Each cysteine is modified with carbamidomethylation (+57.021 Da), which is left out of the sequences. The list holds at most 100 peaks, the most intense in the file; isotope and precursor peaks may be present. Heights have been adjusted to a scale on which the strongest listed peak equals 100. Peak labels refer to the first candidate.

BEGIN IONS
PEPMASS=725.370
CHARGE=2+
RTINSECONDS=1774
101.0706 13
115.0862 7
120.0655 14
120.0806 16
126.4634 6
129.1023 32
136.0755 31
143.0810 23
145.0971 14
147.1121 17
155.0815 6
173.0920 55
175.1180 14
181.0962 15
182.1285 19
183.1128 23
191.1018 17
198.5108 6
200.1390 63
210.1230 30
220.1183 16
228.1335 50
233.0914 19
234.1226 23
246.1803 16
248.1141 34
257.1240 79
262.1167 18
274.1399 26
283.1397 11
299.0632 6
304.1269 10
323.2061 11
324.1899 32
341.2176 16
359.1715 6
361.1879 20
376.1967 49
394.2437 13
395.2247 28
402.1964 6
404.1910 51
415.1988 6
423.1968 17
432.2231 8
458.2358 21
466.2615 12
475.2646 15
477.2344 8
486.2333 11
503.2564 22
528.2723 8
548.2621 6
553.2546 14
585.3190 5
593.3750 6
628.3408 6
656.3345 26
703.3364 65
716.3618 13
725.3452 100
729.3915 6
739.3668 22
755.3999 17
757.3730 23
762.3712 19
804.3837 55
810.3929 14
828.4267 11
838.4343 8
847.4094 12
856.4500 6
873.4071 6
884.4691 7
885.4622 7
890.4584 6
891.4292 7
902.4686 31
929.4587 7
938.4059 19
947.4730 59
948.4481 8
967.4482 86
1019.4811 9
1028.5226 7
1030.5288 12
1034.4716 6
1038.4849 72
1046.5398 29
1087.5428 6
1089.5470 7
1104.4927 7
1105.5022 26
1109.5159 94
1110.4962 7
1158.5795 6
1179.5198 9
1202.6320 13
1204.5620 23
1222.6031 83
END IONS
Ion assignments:
175.1180,y1 +R
477.2344,y4 +QSS
703.3364,y6 +PE
804.3837,y7 +T
967.4482,y8 +Y
1038.4849,y9 +A
1109.5159,y10 +A
1222.6031,y11 +I
228.1335,b2 +QV
341.2176,b3 +I
210.1230,b2-H2O
323.2061,b3-H2O
324.1899,b3-NH3
394.2437,b4-H2O
395.2247,b4-NH3
466.2615,b5-NH3
628.3408,b6-H2O
729.3915,b7-H2O
101.0706,a1
200.1390,a2
716.3618,precursor-H2O²⁺
136.0755,immonium Y
Leading candidate: QVIAAYTPEQSSR [confident]
Chemical formula: C62H100N18O22
Explained intensity: 37%
Bond coverage: 8 of 12

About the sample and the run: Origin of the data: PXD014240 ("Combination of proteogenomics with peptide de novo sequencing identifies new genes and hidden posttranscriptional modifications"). The analysed material came from Sordaria macrospora. Recorded for this sample: strain: R19027 (wild type); genotype: wild type; genome: PRJNA391581; material: mycelium; time: 7 days; medium: BMM liquid medium; method: trypsin digestion, pH 8. Digestion: trypsin.